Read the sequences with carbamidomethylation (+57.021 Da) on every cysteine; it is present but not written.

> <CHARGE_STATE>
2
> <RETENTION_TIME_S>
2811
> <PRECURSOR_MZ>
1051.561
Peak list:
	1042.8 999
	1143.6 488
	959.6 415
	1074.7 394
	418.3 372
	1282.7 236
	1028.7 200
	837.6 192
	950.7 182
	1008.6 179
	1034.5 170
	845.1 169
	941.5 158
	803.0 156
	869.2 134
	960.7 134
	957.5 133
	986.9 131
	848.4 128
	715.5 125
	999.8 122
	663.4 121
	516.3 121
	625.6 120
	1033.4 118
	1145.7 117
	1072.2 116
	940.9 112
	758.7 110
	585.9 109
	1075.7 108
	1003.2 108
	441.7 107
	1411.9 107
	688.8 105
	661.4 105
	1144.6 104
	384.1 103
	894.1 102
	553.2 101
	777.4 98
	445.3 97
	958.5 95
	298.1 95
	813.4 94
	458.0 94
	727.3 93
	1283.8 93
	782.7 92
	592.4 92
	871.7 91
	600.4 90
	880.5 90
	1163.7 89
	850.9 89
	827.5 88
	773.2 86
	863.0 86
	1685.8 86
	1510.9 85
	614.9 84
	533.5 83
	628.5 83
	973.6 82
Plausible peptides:
1. TTLLYVEHAN(deam)GQIKDGTLK (prob. 0.99)
Mods: deamidation on N10; Calculated monoisotopic mass: 2101.1055 Da; Precursor neutral mass: 2101.107 Da; Stretches of unproven order: G11-I13, K14-D15, G16-K19
Assignments:
- 298.1: b3-H2O
- 418.3: y4
- 516.3: y5-NH3
- 592.4: b5
- 661.4: y6
- 663.4: a6
- 837.6: y15(2+)
- 894.1: y16(2+)
- 941.5: y9-H2O or y17-H2O(2+)
- 950.7: y17(2+)
- 957.5: b8
- 958.5: b8 13C
- 959.6: y9
- 960.7: y9 13C
- 1028.7: b9
- 1042.8: precursor-H2O(2+)
- 1074.7: y10
- 1075.7: y10 13C
- 1143.6: b10
- 1144.6: b10 13C
- 1145.7: y11
- 1282.7: y12
- 1283.8: y12 13C
- 1411.9: y13
- 1510.9: y14

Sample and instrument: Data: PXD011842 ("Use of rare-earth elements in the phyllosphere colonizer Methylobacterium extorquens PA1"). The material is from Methylorubrum extorquens PA1. Recorded for this sample: strain: PA1; material: bacterial cells. The proteins underwent trypsin digestion. How were the spectra acquired? On Orbitrap Fusion, using HCD. Fragment m/z values are accurate only to about 0.5.